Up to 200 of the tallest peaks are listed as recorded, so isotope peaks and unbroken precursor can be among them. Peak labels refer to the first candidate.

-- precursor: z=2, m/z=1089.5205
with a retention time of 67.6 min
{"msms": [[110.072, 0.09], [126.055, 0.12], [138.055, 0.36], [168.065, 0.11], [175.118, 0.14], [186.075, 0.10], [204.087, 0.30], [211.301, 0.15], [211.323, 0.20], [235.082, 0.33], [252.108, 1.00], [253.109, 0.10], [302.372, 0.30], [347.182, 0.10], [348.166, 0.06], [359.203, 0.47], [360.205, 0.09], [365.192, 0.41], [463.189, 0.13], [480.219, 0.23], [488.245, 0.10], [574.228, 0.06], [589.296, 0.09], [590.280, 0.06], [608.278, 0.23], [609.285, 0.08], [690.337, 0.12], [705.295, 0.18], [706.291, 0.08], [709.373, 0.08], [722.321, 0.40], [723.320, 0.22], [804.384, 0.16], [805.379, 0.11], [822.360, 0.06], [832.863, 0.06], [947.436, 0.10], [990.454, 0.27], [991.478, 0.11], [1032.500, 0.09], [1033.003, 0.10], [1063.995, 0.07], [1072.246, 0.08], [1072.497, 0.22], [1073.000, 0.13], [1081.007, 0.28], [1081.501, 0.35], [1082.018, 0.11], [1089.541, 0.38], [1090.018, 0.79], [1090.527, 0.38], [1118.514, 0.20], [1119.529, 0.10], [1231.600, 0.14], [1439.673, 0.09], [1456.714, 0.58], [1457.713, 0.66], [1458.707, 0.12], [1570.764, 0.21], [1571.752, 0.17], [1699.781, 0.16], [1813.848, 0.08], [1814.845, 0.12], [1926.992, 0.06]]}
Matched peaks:
175.118 y1 +R
359.203 y3 +PS
488.245 y4 +E
589.296 y5 +T
690.337 y6 +T
804.384 y7 +N
990.454 y8 +W
1118.514 y9 +Q
1231.600 y10 +L
1456.714 y12 +PQ
1570.764 y13 +N
1813.848 y15 +DQ
1032.500 y17 2+ +HL
252.108 b2 +NH
365.192 b3 +L
480.219 b4 +D
608.278 b5 +Q
722.321 b6 +N
947.436 b8 +PQ
1439.673 y12-NH3
235.082 b2-NH3
347.182 b3-H2O
348.166 b3-NH3
463.189 b4-NH3
705.295 b6-NH3
1081.007 precursor-NH3 2+
110.072 Imm-H
253.109 b2 13C
360.205 y3 13C
609.285 b5 13C
706.291 b6-NH3 13C
723.320 b6 13C
805.379 y7 13C
1033.003 y17 2+ 13C
1081.501 precursor-NH3 2+ 13C
1082.018 precursor-NH3 2+ 13C2
1119.529 y9 13C
1457.713 y12 13C
1458.707 y12 13C2
1571.752 y13 13C
1814.845 y15 13C
Peptide candidates:
1. NHLDQNPQLQWNTTEPSR | near certain, 99%
PTMs: none | Formula: C92H140N30O32 | Mass error: +0.7 ppm | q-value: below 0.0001 | Order not shown by the fragments: P7-Q8, P16-S17

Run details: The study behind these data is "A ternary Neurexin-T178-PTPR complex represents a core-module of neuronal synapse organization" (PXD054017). The study's record names Mus musculus and Rattus norvegicus. Sample conditions: material: brain membrane fraction; treatment: none (input membranes); method: Q Exactive HF-X, HCD top25. Enzymatic digestion was performed using trypsin. Fragment ions were generated by HCD.